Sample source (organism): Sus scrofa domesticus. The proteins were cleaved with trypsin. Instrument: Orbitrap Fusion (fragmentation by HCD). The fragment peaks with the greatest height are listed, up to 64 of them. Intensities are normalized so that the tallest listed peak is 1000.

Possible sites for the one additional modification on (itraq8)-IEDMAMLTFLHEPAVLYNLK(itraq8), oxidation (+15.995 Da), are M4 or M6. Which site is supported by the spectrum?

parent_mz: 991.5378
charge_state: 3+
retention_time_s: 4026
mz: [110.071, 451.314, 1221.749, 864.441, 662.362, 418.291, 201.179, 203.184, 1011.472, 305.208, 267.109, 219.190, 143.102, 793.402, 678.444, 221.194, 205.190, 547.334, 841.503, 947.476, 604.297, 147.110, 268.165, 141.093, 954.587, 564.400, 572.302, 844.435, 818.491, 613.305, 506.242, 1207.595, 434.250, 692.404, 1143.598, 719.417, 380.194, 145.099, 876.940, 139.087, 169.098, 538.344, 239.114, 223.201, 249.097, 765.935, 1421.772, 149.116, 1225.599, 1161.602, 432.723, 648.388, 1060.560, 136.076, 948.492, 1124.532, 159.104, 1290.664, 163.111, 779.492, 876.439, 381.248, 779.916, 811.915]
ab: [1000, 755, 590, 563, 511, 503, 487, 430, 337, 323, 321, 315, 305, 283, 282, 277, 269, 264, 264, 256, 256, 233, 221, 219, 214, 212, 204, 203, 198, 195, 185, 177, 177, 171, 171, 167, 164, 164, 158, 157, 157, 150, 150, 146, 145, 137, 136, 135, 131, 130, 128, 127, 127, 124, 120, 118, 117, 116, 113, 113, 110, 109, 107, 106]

Ion(s) b4 at 793.402 and b5 at 864.441: match for M6, no match for M4. Modified at M6: (itraq8)-IEDMAM(ox)LTFLHEPAVLYNLK(itraq8).

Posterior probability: 0.99
Fragment annotation:
y1 +K(itraq8): 451.31
y2 +L: 564.40
y3 +N: 678.44
y4 +Y: 841.50
y5 +L: 954.59
y8 +PAV: 1221.75
b1 +(itraq8)-I: 418.29
b2 +E: 547.33
b3 +D: 662.36
b4 +M: 793.40
b5 +A: 864.44
b6 +M(ox): 1011.47
b8 +LT: 1225.60
b11^2 +FLH: 811.92
b12^2 +E: 876.44
b6-CH4SO: 947.48
b7-CH4SO: 1060.56
b8-CH4SO: 1161.60
b8-H2O: 1207.60
int PA: 169.10
int HE-CO: 239.11
int HE-H2O: 249.10
int HE: 267.11
int PAV: 268.17
int PAVL: 381.25
immonium H: 110.07
immonium Y: 136.08
b12^2+i: 876.94